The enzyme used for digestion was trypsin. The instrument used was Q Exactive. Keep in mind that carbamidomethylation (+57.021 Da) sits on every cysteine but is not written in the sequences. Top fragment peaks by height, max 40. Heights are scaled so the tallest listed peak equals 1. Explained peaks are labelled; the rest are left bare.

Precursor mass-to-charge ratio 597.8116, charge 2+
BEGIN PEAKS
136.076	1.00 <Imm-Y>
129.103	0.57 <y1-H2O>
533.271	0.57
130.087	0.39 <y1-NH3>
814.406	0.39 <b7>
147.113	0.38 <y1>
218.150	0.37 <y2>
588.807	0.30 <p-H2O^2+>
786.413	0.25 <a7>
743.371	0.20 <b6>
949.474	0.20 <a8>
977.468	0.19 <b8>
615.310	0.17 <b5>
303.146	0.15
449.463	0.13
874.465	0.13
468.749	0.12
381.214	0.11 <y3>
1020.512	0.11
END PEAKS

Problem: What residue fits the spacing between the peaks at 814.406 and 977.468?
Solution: Here the gap is 163.062, a match for tyrosine (Y) with its residue mass of 163.063.

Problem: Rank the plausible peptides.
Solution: {"RTEVEQAYAK": "99%"}

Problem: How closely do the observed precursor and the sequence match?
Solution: m/z (calc) = 597.8093; error = +3.8 ppm.

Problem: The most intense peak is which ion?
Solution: The peak at m/z 136.076 comes from Imm-Y, that is, the immonium ion of tyrosine.

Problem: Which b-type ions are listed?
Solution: b5, b6, b7 and b8.